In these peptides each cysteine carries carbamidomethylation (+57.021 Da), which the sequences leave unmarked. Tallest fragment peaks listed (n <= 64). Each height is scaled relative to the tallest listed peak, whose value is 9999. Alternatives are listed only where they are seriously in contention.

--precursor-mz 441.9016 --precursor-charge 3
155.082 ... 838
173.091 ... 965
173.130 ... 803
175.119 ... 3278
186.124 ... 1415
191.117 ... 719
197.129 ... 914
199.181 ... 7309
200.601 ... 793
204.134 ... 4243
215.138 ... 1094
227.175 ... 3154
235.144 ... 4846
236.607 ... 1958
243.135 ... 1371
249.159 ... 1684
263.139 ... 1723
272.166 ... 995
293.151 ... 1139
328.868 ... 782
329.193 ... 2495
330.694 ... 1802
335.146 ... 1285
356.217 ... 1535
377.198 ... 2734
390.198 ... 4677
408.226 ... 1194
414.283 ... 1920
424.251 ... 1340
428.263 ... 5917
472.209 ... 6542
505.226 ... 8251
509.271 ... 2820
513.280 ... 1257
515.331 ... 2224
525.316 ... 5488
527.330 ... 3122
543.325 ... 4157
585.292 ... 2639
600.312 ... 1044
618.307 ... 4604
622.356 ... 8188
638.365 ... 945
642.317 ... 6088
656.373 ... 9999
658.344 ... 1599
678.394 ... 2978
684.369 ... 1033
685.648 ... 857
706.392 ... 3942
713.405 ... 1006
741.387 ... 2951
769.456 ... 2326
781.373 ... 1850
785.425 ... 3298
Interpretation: RTALTYLDGEGK
ID confidence: confident, 99%
Monoisotopic mass: 1322.6830 Da
Cleavages seen: 6 of 11
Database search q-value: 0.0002
Observed mass: 1322.683 Da
Stretches of unproven order: R1-A3, L4-T5, G9-E10, G11-K12
Peak assignments: 505.226 [y5]; 525.316 [b5-H2O]; 390.198 [y4]; 618.307 [y6]; 204.134 [y2]; 543.325 [b5]; 706.392 [b6]; 678.394 [a6]; 329.193 [b3]; 515.331 [a5]; 781.373 [y7]; 186.124 [y2-H2O]; 272.166 [b5^2]
Probable second peptide in the scan: NRELEVIHCR/3 at m/z 442.56, with 175.119 [y1]; 472.209 [y3]; 513.280 [b4]; 585.292 [y4]; 642.317 [b5]; 741.387 [b6]

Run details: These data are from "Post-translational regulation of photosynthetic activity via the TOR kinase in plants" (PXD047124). The sample comes from Nicotiana benthamiana. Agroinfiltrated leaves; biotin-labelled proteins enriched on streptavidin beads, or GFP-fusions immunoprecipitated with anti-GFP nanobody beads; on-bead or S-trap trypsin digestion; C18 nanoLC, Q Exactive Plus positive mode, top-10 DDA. The sample: material: leaf; treatment: biotin labelling; extract: streptavidin enrichment of biotinylated proteins. Proteolysis: trypsin. Dissociation method: HCD.